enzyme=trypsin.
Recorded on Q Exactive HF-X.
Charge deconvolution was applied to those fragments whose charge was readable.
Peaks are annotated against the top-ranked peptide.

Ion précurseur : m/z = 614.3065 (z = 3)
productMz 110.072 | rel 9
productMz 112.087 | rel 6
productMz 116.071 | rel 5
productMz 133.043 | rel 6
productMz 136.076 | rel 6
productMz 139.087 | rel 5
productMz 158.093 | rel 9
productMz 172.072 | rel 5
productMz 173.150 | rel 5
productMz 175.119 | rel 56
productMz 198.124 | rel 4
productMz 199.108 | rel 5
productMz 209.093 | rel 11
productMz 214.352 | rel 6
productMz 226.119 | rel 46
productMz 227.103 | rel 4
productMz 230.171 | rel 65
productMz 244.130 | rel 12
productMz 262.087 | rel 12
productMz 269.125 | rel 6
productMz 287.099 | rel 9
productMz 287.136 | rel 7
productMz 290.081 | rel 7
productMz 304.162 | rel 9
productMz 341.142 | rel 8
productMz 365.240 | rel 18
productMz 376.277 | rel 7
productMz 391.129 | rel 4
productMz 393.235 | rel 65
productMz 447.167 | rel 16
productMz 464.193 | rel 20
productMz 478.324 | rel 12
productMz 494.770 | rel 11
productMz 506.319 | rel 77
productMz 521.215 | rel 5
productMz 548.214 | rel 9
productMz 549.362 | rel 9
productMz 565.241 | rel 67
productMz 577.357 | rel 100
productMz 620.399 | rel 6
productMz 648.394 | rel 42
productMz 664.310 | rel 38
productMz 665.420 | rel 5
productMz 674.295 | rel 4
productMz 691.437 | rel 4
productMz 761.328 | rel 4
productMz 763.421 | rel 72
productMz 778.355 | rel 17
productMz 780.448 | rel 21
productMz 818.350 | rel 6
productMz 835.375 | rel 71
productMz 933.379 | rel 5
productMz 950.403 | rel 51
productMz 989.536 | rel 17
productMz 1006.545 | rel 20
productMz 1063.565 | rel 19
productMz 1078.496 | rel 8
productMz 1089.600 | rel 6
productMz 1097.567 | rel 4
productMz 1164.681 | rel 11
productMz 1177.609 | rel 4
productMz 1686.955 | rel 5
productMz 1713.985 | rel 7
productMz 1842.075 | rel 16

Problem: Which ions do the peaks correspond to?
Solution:
y7: 835.375
y4: 565.241
whole tag: 230.171
y1: 175.119
y8: 950.403
y5: 664.310
b7: 1006.545
y3: 464.193
b8: 1063.565
y6: 778.355
y3-17: 447.167
b7-18^2+: 494.770
y2: 304.162
y4-17: 548.214
int(DGN): 287.099
y1-17: 158.093
y2-17: 287.136
imm R-17: 112.087
y7-17: 818.350
imm C(cam): 133.043
imm Y: 136.076
y8-17: 933.379
y6-17: 761.328
b9: 1177.609
int(TC[+57.0215]E): 391.129

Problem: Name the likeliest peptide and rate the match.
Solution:
#1 YLAADK[+229.1629]DGNVTC[+57.0215]ER: 0.99

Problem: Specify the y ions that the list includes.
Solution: y1, y2, y3, y4, y5, y6, y7 and y8.

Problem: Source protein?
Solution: Fascin (FSCN1, Q16658), residues 69 to 82.